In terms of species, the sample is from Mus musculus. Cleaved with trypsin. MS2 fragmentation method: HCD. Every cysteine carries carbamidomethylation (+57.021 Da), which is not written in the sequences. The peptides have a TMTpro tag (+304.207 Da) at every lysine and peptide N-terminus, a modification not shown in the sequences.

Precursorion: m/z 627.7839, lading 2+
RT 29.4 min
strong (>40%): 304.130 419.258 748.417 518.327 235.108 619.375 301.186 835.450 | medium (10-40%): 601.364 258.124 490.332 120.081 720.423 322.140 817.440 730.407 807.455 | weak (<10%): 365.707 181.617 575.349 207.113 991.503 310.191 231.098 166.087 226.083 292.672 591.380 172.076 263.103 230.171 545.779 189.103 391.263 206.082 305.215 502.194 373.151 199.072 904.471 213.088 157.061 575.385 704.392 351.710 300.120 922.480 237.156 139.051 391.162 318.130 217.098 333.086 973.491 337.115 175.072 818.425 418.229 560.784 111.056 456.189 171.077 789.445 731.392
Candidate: NVTESSS[Phospho]F
Match probability: 99%
Mods: phosphorylation on S7 | Elemental formula: C44[13C]7H81N10[15N]2O22P | Error: +2.5 ppm | Backbone bonds with an ion: 7 of 7 | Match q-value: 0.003 | Source protein: Myelin-associated glycoprotein (Mag, P20917) | Position in protein: 541-548 | Organism: Mus musculus | Precursor neutral mass: 1253.553 Da
Interpreted peaks: 419.258 [b1], 748.417 [b4], 518.327 [b2], 235.108 [y2-H3PO4], 619.375 [b3], 835.450 [b5], 601.364 [b3-H2O], 490.332 [a2], 120.081 [immonium F], 720.423 [a4], 322.140 [y3-H3PO4], 817.440 [b5-H2O], 730.407 [b4-H2O], 807.455 [a5], 991.503 [b7-H3PO4], 231.098 [TE internal], 166.087 [y1], 591.380 [a3], 391.263 [a1], 305.215 [whole tag], 904.471 [b6-H2O], 213.088 [TE-H2O internal], 157.061 [SS-H2O internal], 300.120 [TES-H2O internal], 922.480 [b6], 318.130 [TES internal], 333.086 [y2], 175.072 [SS internal], 818.425 [b5-NH3], 731.392 [b4-NH3]